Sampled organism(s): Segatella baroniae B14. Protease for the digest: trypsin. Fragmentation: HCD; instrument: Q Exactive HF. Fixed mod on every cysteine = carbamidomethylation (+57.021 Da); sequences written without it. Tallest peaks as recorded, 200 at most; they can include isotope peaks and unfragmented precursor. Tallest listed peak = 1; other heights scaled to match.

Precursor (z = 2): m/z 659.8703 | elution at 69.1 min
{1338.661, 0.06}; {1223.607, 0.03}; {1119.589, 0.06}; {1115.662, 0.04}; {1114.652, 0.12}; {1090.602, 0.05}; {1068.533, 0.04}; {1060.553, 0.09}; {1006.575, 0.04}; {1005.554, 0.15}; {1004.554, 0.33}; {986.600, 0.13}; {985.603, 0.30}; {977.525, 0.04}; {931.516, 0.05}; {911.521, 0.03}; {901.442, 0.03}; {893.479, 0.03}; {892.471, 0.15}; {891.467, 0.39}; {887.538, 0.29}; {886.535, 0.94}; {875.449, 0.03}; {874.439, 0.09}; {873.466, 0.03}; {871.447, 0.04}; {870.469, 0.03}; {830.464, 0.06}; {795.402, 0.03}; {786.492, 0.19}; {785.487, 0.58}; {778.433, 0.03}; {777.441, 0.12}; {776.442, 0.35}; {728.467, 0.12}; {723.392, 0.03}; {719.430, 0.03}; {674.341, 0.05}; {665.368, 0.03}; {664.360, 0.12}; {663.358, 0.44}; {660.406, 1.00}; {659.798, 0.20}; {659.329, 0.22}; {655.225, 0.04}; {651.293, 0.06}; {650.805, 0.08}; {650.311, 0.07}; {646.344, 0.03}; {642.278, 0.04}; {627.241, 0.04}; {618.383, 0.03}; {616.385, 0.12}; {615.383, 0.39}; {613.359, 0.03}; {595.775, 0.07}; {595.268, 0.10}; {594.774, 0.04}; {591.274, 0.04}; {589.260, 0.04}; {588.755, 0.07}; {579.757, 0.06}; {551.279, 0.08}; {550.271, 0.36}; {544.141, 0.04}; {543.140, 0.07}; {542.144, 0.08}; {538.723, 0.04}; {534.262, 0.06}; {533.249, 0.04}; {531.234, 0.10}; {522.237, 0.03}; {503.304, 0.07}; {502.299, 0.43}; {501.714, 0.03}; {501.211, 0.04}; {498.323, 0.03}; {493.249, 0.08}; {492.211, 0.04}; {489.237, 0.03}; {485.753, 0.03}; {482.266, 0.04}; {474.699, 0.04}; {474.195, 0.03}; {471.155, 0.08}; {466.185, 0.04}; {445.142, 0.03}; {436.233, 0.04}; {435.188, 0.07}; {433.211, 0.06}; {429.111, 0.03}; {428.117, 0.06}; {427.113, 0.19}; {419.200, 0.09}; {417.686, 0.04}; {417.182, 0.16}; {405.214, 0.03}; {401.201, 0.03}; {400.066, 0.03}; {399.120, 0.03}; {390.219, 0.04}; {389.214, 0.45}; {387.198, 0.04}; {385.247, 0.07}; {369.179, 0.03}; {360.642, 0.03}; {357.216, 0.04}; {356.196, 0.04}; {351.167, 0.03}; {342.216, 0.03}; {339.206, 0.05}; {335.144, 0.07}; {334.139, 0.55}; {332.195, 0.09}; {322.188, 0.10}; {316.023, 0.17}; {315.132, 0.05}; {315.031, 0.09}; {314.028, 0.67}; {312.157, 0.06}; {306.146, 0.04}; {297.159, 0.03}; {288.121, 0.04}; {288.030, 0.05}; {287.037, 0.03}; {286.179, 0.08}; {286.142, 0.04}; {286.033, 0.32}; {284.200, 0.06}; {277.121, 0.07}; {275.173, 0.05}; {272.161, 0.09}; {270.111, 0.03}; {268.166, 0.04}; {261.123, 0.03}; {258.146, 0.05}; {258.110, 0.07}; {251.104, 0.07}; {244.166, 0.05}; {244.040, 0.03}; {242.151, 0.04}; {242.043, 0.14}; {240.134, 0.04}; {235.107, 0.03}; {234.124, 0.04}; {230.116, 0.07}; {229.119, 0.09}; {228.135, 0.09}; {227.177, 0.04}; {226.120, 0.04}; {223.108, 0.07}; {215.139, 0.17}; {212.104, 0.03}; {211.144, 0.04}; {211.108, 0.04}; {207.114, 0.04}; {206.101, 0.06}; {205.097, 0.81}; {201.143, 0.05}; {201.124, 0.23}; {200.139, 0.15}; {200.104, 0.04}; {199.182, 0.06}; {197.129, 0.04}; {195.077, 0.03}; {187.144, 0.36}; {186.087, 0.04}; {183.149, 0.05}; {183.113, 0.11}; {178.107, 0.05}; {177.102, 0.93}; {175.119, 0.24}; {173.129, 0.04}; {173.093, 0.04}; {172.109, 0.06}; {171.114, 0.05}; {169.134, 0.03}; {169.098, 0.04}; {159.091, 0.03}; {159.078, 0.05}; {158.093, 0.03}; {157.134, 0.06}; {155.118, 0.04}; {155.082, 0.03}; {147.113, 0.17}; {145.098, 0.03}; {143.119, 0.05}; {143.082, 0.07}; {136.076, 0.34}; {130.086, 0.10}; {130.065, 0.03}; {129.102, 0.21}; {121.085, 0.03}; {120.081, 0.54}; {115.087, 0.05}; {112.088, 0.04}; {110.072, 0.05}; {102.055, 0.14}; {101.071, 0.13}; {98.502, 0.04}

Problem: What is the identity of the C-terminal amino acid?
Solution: Lysine (K)

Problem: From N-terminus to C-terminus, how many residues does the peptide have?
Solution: 13 residues long.

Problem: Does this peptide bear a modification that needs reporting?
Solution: None to report.

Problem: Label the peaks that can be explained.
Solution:
147.113,y(1)
275.173,y(2)
332.195,y(3)
389.214,y(4)
502.299,y(5)
615.383,y(6)
728.467,y(7)
785.487,y(8)
886.535,y(9)
985.603,y(10)
1114.652,y(11)
205.097,b(2)
334.139,b(3)
433.211,b(4)
534.262,b(5)
591.274,b(6)
129.102,y(1)-H2O
130.086,y(1)-NH3
258.146,y(2)-NH3
177.102,a(2)
306.146,a(3)
405.214,a(4)
143.119,int(GI-CO)
158.093,int(GQ-CO)
159.078,int(TG)
171.114,int(GI)
173.129,int(VT-CO)
183.113,int(VT-H2O)
186.087,int(GQ)
199.182,int(II-CO)
201.124,int(VT)
211.108,int(EV-H2O)
227.177,int(II)
228.135,int(IGG)
229.119,int(EV)
272.161,int(TGI)
277.121,int(FE)
284.200,int(GII)
356.196,int(IGGQ)
385.247,int(TGII)
101.071,immonium Q
102.055,immonium E
120.081,immonium F
121.085,immonium F M+1
178.107,a(2) M+1
206.101,b(2) M+1
335.144,b(3) M+1
390.219,y(4) M+1
503.304,y(5) M+1
616.385,y(6) M+1
786.492,y(8) M+1
887.538,y(9) M+1
986.600,y(10) M+1
1115.662,y(11) M+1

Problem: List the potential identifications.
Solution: GFEVTGIIIGGQK
Chance of being right: 99%

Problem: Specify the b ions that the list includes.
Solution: b2, b3, b4, b5 and b6.

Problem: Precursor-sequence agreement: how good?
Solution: Calculated m/z 659.8719 implies an error of -2.4 ppm.

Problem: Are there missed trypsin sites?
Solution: There are none.

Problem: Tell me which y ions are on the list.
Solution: y1, y2, y3, y4, y5, y6, y7, y8, y9, y10 and y11.